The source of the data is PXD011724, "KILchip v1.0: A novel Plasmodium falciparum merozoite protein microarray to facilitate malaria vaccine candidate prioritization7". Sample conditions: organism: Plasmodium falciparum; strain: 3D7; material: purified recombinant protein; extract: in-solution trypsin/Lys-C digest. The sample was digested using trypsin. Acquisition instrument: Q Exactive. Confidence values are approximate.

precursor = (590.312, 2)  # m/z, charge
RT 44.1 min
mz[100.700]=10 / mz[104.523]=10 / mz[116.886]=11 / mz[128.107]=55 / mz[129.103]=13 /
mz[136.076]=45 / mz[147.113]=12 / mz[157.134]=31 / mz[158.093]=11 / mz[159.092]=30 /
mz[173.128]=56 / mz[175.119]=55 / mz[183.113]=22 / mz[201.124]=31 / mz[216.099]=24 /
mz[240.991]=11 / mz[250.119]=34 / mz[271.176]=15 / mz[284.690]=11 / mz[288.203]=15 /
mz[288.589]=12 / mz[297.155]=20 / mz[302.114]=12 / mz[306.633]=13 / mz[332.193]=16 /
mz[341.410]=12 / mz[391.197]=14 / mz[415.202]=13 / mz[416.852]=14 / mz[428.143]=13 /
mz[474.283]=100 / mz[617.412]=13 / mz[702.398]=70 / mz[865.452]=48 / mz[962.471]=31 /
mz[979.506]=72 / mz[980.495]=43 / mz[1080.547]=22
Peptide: VTNYLDWIR, probability 0.99
Molecular formula: C55H82N14O15 | Neutral mass: 1178.609 Da | Order not shown by the fragments: L5-D6
Peak labels:
136.08,imm(Y)
158.09,y1-NH3
159.09,imm(W)
173.13,a2
175.12,y1
183.11,b2-H2O
201.12,b2
216.10,internal TN
271.18,y2-NH3
288.20,y2
297.16,b3-H2O
302.11,internal DW
391.20,internal NYL
415.20,internal LDW
474.28,y3
702.40,y5
865.45,y6
962.47,y7-NH3
979.51,y7
1080.55,y8